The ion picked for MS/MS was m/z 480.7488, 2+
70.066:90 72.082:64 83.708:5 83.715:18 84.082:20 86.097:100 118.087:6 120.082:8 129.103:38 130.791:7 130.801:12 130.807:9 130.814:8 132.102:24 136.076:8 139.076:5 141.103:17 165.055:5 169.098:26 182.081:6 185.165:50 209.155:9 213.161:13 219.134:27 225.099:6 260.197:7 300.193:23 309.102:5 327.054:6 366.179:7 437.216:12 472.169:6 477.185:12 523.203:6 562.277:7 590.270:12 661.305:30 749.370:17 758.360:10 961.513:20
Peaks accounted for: 132.102 y1, 300.193 y3, 225.099 b2, 477.185 b4, 590.270 b5, 661.305 b6, 758.360 b7, 562.277 a5, 141.103 int AP-CO, 169.098 int AP, 366.179 int HDL, 437.216 int HDLA, 70.066 Imm-P, 86.097 Imm-L/I
Possible identities:
- SHHDLAPAL: 0.99
Molecular formula: C42H65N13O13 | Share of listed intensity explained: 49% | Source protein: Nuclear pore complex protein Nup107 (NUP107, P57740) | Measured neutral mass: 959.483 Da | Residues the ladder does not order: S1-H2, H3-D4

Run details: The biological material was derived from Homo sapiens. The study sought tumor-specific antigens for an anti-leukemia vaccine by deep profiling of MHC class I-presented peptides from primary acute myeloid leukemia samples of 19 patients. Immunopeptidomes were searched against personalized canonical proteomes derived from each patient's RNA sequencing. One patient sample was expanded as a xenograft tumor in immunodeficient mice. Experimental condition: material: leukemic blasts; clinical group: acute myeloid leukemia; extract: MHC class I peptides. Enzyme: none (no digestion step). Acquisition was done on Q Exactive HF.